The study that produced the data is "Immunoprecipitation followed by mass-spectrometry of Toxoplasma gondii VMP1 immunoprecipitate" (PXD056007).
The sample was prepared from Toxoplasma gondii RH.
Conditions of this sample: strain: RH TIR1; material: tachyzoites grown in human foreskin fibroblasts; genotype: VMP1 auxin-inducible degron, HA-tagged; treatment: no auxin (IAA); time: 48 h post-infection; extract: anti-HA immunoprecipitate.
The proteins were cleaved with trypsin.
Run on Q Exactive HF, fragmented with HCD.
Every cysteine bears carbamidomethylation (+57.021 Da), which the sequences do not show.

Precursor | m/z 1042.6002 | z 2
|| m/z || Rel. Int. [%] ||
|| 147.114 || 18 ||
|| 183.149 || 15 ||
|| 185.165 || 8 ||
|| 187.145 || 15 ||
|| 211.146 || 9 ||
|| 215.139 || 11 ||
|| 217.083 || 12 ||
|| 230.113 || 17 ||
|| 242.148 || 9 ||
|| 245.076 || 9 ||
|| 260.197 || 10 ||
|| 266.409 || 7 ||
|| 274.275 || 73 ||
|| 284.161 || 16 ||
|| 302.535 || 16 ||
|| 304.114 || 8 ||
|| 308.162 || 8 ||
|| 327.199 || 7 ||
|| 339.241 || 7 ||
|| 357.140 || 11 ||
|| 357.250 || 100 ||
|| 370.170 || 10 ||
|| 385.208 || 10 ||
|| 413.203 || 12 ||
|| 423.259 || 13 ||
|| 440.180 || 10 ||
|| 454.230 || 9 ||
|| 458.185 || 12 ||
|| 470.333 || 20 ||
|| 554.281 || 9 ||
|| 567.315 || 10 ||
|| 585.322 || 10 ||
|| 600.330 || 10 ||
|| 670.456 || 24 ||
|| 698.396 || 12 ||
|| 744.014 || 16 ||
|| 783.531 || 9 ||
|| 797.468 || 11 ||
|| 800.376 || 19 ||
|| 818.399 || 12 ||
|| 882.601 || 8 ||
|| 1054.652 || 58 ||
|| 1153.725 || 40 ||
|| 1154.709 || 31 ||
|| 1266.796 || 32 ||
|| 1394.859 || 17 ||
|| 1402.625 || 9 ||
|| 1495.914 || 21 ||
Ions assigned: 147.114 = y1 +K; 260.197 = y2 +L; 357.250 = y3 +P; 470.333 = y4 +L; 670.456 = y6 +SL; 783.531 = y7 +I; 882.601 = y8 +V; 1054.652 = y10 +GD; 1153.725 = y11 +V; 1266.796 = y12 +L; 1394.859 = y13 +Q; 1495.914 = y14 +T; 215.139 = b2 +IT; 818.399 = b8; 339.241 = y3-H2O; 284.161 = b3-H2O; 413.203 = b4-H2O; 800.376 = b8-H2O; 187.145 = a2; 183.149 = int(LP-CO); 211.146 = int(LP); 217.083 = int(SE); 230.113 = int(TQ); 242.148 = int(QL); 304.114 = int(SES); 385.208 = int(LVGD)
Best hit: ITSESATQLVGDVISLLPLK, 99%
Mods: none | Formula: C93H162N22O31 | Calculated monoisotopic mass: 2083.1776 Da | Explained intensity: 63% | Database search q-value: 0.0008 | Neutral mass: 2083.186 Da | Cleavage: one end was not made by the enzyme | Order taken from the database: I1-T2, S3-A6, G11-D12, S15-L16